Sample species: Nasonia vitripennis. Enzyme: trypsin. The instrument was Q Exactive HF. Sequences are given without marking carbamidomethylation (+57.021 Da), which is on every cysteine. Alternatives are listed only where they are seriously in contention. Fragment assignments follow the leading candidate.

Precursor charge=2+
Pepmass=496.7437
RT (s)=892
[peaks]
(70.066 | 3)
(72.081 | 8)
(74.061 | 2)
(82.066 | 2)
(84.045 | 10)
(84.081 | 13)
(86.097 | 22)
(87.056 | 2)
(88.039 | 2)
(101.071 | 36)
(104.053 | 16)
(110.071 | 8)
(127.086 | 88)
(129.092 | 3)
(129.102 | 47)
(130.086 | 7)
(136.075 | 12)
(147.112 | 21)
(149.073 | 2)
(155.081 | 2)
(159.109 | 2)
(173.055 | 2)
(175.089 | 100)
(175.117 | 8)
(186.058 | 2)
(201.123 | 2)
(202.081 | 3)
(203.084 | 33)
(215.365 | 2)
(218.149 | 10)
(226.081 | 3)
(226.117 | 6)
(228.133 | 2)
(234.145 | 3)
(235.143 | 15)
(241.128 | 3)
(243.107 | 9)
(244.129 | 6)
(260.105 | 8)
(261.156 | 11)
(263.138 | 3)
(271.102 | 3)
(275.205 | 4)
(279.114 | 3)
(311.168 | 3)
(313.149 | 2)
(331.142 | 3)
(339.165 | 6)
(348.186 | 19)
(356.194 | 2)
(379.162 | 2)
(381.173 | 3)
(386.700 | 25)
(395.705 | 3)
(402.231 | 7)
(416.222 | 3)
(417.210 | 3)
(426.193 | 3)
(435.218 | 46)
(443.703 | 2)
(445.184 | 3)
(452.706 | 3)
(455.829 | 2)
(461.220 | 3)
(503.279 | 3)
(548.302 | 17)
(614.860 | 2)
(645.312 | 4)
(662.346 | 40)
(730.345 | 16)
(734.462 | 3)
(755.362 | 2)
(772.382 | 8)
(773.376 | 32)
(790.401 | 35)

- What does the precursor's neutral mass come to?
  It is 991.473 Da, since (m/z − 1.00728) × 2 gives that value.

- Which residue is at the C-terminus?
  K, that is, lysine.

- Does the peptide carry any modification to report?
  Nope.

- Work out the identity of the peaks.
  * 84.045 = imm Q-NH3
* 84.081 = imm K-NH3
* 86.097 = imm L/I
* 87.056 = imm N
* 101.071 = imm Q
* 104.053 = imm M
* 129.102 = y1-H2O
* 130.086 = y1-NH3
* 147.112 = y1
* 175.089 = a2
* 201.123 = internal LS
* 202.081 = internal SN
* 203.084 = b2
* 228.133 = internal NL
* 243.107 = internal QN
* 244.129 = y2-NH3
* 260.105 = internal MQ
* 261.156 = y2
* 331.142 = b3
* 348.186 = y3
* 356.194 = internal QNL
* 386.700 = y7-H2O++
* 395.705 = y7++
* 417.210 = y4-H2O
* 435.218 = y4
* 445.184 = b4
* 461.220 = y8++
* 548.302 = y5
* 662.346 = y6
* 773.376 = y7-NH3
* 790.401 = y7

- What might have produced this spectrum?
  AMQNLSSNK
Confidence in the match: secure, 99%
Not ruled out: none close

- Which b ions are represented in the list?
  b2, b3 and b4.

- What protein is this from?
  NADH-ubiquinone oxidoreductase 75 kDa subunit, mitochondrial (A0A7M7R297), residues 339 to 347; the same sequence is also encoded elsewhere (other genes: 3).

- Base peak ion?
  The peak at m/z 175.089 comes from a2, that is, the first 2 residues (AM), charge 1+, minus CO.